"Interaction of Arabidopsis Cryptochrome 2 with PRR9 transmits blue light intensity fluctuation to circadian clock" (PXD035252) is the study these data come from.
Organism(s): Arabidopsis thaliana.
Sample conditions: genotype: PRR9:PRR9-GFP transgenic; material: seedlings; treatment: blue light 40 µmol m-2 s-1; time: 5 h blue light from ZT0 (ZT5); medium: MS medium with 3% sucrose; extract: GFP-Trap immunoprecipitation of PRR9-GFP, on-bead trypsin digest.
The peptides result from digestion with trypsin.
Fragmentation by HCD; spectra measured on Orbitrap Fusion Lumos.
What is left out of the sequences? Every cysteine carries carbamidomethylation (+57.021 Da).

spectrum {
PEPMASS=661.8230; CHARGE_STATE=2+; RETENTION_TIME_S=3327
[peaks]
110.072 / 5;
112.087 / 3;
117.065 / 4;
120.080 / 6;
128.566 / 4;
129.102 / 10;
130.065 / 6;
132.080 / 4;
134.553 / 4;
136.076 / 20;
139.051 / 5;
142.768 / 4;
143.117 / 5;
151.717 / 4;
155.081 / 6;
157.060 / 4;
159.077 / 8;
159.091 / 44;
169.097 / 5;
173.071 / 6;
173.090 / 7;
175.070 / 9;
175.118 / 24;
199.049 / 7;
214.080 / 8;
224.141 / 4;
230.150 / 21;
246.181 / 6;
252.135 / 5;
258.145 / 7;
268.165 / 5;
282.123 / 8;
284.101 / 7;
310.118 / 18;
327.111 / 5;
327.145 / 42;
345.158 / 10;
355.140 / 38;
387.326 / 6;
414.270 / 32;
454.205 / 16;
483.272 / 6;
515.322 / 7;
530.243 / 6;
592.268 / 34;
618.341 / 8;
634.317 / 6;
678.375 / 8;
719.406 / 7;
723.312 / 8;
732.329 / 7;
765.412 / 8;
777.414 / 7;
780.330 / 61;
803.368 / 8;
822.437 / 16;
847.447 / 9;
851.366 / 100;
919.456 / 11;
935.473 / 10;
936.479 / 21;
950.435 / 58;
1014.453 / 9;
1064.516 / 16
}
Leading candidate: EAWNGSYTPAVK
Reliability: firm
Modifications: none | Formula: C60H87N15O19 | Precursor error: +0.9 ppm | Intensity explained: 22% | Bond coverage: 7 of 11 | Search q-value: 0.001 | Neutral mass: 1321.631 Da
Ion assignments: 246.181 -> y2 | 414.270 -> y4 | 515.322 -> y5 | 678.375 -> y6 | 765.412 -> y7 | 822.437 -> y8 | 936.479 -> y9 | 129.102 -> y1-H2O | 919.456 -> y9-NH3 | 173.090 -> a2 | 268.165 -> internal PAV | 136.076 -> imm(Y) | 159.091 -> imm(W)